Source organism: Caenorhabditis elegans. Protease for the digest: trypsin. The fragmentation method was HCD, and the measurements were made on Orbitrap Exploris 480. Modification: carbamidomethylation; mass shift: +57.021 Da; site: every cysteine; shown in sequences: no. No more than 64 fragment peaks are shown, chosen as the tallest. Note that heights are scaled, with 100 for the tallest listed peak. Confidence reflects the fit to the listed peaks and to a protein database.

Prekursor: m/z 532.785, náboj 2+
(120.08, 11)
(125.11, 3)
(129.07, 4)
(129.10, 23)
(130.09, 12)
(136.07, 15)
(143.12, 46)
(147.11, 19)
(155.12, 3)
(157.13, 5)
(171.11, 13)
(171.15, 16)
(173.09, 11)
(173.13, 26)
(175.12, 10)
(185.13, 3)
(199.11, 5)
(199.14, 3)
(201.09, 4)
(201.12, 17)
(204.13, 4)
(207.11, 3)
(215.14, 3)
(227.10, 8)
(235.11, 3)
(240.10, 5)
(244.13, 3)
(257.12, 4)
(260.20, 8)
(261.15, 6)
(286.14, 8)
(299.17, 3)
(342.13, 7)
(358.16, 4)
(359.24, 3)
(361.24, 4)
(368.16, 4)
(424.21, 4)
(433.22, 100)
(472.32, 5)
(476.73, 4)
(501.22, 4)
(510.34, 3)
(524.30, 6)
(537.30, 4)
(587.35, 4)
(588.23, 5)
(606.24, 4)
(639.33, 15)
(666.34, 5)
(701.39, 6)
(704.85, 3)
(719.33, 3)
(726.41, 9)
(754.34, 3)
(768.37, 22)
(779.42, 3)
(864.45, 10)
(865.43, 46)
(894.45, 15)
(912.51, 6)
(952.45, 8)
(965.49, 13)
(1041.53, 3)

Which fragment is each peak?
147.11 y1+ +K, 261.15 y2+ +N, 537.30 y4+ +YL, 666.34 y5+ +E, 779.42 y6+ +L, 894.45 y7+ +D, 965.49 y8+ +A, 171.11 b2+ +VA, 286.14 b3+ +D, 129.10 y1-H2O+, 130.09 y1-NH3+, 244.13 y2-NH3+, 143.12 a2+, 136.07 imm. Y

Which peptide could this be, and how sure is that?
VADLEYLNK 0.99

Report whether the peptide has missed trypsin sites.
Zero.

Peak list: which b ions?
b2 and b3.

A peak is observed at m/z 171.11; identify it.
m/z 171.11 = b2+; the first 2 residues (VA), charge 1+.